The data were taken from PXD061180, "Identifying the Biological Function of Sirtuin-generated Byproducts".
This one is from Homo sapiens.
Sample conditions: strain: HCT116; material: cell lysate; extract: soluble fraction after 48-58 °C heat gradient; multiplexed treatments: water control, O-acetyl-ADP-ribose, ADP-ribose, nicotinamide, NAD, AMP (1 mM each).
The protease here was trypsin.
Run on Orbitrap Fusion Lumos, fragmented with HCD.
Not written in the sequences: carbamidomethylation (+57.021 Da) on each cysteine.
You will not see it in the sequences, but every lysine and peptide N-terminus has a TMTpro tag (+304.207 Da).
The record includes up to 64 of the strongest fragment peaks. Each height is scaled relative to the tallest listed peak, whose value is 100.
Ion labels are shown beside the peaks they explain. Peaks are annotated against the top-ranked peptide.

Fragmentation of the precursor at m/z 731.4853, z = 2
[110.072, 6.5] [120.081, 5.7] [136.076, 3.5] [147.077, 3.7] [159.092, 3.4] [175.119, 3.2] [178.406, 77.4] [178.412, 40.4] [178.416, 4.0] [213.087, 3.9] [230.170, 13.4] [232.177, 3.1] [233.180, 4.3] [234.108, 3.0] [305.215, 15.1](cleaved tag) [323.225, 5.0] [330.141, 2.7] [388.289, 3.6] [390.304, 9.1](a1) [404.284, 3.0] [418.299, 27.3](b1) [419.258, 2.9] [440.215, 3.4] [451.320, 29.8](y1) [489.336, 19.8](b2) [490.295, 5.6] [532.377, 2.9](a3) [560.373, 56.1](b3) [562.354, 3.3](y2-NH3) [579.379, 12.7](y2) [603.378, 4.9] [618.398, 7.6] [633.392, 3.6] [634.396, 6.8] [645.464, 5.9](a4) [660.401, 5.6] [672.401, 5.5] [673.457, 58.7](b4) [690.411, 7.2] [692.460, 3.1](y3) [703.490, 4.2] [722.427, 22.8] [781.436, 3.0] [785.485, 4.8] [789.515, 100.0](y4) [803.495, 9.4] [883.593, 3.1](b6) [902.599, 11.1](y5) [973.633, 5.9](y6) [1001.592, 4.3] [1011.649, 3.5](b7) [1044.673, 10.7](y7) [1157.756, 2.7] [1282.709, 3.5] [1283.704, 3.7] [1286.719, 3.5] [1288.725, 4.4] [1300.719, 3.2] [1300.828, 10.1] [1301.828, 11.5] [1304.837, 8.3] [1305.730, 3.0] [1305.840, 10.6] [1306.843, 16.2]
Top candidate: LAAIPLQK
Est. probability: 0.99
Mods: only the fixed ones
Formula: C56[13C]14H122N12[15N]4O16
Precursor mass error: -1.0 ppm
Share of listed intensity explained: 50%
Bond coverage: 7 of 7
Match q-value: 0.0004
Protein's organism: Homo sapiens
Neutral mass: 1460.956 Da
Residues whose order the peaks leave open: none